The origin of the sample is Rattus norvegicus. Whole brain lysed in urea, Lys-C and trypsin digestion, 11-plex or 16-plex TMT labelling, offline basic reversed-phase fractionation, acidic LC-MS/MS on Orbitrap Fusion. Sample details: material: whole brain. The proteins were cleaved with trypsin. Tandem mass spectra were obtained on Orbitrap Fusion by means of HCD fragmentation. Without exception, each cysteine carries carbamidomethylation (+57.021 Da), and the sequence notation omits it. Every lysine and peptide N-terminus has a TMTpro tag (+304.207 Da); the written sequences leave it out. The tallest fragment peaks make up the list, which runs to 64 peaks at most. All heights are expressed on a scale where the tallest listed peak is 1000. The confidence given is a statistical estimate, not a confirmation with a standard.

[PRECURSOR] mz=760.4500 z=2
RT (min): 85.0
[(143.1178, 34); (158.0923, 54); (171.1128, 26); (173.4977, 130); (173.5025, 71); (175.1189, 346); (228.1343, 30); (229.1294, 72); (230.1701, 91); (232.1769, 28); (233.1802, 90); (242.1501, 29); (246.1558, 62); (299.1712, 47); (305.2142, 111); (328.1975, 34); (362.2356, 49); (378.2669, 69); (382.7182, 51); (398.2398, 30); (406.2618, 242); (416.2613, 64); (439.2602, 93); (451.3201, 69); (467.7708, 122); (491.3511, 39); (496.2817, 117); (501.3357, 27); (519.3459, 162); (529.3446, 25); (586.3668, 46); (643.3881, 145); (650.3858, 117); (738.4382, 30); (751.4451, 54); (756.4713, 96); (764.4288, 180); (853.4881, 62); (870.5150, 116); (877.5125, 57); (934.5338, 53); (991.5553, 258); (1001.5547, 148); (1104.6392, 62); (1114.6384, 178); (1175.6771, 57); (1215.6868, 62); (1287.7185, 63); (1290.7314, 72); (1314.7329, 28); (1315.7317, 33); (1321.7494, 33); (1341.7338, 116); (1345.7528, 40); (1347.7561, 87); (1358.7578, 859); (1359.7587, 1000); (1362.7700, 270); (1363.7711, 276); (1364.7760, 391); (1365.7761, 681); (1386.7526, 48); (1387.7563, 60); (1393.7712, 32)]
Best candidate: TLMNLGGLAVAR (prob. 0.99)
Calculated monoisotopic mass: 1518.8877 Da
Error: -1.5 ppm
Share of listed intensity explained: 37%
Bonds covered: 11 of 11
From protein: Transgelin-2 (Tagln2, Q5XFX0)
Species: Rattus norvegicus
Precursor neutral mass: 1518.885 Da
Order taken from the database: none
Annotation: y1 = 175.1189, b7 = 991.5553, b1 = 406.2618, b4 = 764.4288, y11 = 1114.6384, b2 = 519.3459, y10 = 1001.5547, y7 = 643.3881, b3 = 650.3858, y9 = 870.5150, intact tag = 305.2142, y8 = 756.4713, y2-NH3 = 229.1294, a1 = 378.2669, y4 = 416.2613, y2 = 246.1558, b8 = 1104.6392, y9-NH3 = 853.4881, b9 = 1175.6771, b5 = 877.5125, precursor-H2O^2 = 751.4451, y1-NH3 = 158.0923, b6 = 934.5338, int. GGLA = 299.1712, y6 = 586.3668, a2 = 491.3511, y3-NH3 = 328.1975, int. LGG = 228.1343, int. GLA = 242.1501, b2-H2O = 501.3357, y5 = 529.3446